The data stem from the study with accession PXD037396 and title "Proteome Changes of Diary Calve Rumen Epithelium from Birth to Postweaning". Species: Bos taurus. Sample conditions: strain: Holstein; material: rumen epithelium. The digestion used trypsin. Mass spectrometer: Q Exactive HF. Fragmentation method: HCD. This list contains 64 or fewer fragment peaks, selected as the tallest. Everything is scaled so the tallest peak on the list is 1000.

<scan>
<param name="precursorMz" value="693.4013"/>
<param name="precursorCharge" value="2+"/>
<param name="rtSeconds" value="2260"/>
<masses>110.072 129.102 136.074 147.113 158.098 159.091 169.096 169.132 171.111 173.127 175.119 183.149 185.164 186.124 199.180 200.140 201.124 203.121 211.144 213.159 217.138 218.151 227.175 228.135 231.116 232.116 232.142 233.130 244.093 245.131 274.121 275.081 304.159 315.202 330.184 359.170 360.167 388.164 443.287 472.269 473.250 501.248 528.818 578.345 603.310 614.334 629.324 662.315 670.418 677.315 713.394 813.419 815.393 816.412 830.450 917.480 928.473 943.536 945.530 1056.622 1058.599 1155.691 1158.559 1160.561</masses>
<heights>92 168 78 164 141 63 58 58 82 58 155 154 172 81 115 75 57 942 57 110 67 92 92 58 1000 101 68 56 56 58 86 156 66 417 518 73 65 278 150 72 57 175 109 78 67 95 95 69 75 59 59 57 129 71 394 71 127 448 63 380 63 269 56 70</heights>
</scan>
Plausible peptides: {"MVVLLC[Carbamidomethyl]NLKPAK": "very high, 99%"}
Modified residues: carbamidomethylation on C6
Elemental formula: C62H112N16O15S2
Matched intensity: 69%
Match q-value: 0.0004
Protein: Aminoacyl tRNA synthetase complex interacting multifunctional protein 1 (AIMP1, Q3ZBX5)
Position in protein: 216-227
Species: Bos taurus
Observed mass: 1384.788 Da
Order taken from the database: M1-V2, N7-K9
Peak identities: b2 at 231.116, a2 at 203.121, b3 at 330.184, y8 at 943.536, y3 at 315.202, y7 at 830.450, y9 at 1056.622, internal LC[Carbamidomethyl]N at 388.164, y10 at 1155.691, internal LLC[Carbamidomethyl]N at 501.248, internal VL-CO at 185.164, y1-H2O at 129.102, y1 at 147.113, internal C[Carbamidomethyl]N at 275.081, internal LL-CO at 199.180, internal VL at 213.159, y9(2+) at 528.818, internal LL at 227.175, y2 at 218.151, internal LC[Carbamidomethyl] at 274.121, y10(2+) at 578.345, y6 at 670.418, y2-H2O at 200.140, y8(2+) at 472.269, internal PA at 169.096, internal NL at 228.135, y7-NH3 at 813.419, y2-NH3 at 201.124